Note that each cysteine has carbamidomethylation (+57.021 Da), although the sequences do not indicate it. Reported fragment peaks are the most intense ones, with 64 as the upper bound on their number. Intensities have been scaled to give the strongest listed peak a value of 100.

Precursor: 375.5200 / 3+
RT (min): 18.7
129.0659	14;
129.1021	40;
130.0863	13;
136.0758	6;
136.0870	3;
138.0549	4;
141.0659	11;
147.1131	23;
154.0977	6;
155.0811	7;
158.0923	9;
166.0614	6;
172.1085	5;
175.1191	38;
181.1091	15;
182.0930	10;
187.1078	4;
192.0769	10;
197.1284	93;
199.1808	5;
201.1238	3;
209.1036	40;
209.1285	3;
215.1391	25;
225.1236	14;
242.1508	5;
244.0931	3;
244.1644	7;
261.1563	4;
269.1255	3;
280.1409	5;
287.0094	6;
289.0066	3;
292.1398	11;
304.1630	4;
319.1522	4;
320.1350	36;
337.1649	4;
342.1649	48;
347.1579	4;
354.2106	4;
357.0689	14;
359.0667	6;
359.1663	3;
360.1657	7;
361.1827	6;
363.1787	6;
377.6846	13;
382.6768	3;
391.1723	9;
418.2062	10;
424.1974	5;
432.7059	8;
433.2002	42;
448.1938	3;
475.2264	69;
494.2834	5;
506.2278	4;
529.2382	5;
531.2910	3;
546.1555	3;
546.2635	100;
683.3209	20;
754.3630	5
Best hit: ELQAHAGGGER [0.99]
Monoisotopic mass: 1123.5370 Da; Intensity explained: 55%; Cleavages seen: 8 of 10; Residues whose order the peaks leave open: E1-Q3
Peak assignments:
129.0659	14 = AG internal;
129.1021	40 = ?;
130.0863	13 = ?;
136.0758	6 = ?;
136.0870	3 = ?;
138.0549	4 = ?;
141.0659	11 = ?;
147.1131	23 = ?;
154.0977	6 = ?;
155.0811	7 = ?;
158.0923	9 = y1-17;
166.0614	6 = ?;
172.1085	5 = ?;
175.1191	38 = y1;
181.1091	15 = AH-28 internal;
182.0930	10 = ?;
187.1078	4 = ?;
192.0769	10 = ?;
197.1284	93 = ?;
199.1808	5 = ?;
201.1238	3 = ?;
209.1036	40 = AH internal;
209.1285	3 = ?;
215.1391	25 = a2;
225.1236	14 = b2-18;
242.1508	5 = LQ internal;
244.0931	3 = GGE internal;
244.1644	7 = ?;
261.1563	4 = ?;
269.1255	3 = ?;
280.1409	5 = AHA internal;
287.0094	6 = ?;
289.0066	3 = ?;
292.1398	11 = ?;
304.1630	4 = y2;
319.1522	4 = ?;
320.1350	36 = ?;
337.1649	4 = QAH internal;
342.1649	48 = y7^2;
347.1579	4 = ?;
354.2106	4 = ?;
357.0689	14 = ?;
359.0667	6 = ?;
359.1663	3 = ?;
360.1657	7 = ?;
361.1827	6 = y3;
363.1787	6 = ?;
377.6846	13 = y8^2;
382.6768	3 = ?;
391.1723	9 = ?;
418.2062	10 = y4;
424.1974	5 = ?;
432.7059	8 = y9-18^2;
433.2002	42 = y9-17^2;
448.1938	3 = ?;
475.2264	69 = y5;
494.2834	5 = ?;
506.2278	4 = ?;
529.2382	5 = y6-17;
531.2910	3 = ?;
546.1555	3 = ?;
546.2635	100 = y6;
683.3209	20 = y7;
754.3630	5 = y8

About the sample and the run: Sample species: Bombyx mori. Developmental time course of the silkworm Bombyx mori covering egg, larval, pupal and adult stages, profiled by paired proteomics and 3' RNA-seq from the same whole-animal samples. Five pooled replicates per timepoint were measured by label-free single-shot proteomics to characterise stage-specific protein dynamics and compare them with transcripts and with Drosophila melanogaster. Sample details: material: whole animal; time: egg, freshly laid (white); stage: egg. Peptides were generated by digestion with trypsin. Fragmentation: HCD; instrument: Orbitrap Exploris 480.